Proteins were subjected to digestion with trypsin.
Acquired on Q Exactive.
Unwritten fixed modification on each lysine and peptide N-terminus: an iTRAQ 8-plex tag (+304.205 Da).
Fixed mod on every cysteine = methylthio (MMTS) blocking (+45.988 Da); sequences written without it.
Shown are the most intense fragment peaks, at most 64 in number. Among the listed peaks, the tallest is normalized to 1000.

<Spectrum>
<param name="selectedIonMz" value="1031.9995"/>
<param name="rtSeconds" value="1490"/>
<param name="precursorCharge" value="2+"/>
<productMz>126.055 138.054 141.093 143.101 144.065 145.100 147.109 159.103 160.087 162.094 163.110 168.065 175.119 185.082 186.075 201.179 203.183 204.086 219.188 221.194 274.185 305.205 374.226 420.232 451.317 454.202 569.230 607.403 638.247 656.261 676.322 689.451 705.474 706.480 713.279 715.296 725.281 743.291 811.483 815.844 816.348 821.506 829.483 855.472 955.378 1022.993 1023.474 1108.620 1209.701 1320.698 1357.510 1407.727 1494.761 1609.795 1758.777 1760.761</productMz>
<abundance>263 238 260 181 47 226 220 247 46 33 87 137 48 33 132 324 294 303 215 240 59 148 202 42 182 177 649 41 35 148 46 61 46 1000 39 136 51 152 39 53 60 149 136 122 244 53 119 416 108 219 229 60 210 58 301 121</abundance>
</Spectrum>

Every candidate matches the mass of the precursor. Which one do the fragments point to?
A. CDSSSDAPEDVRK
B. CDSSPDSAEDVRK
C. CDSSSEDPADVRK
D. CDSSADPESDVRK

B
Looking at matched b and y ions, we get 12 for A, 14 for B, 12 for C and 12 for D.

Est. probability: 0.99
Fragment ions:
706.48 → y3+
569.23 → b2+
1108.62 → y7+
955.38 → b6+
1357.51 → b10+
1320.70 → y9+
1494.76 → y11+
451.32 → y1+
454.20 → b1+
743.29 → b4+
821.51 → y4+
656.26 → b3+
715.30 → a4+
1023.47 → parent-NH3++
689.45 → y3-NH3+
1407.73 → y10+
1609.80 → y12+
1022.99 → parent-H2O++
725.28 → b4-H2O+
607.40 → y2+
638.25 → b3-H2O+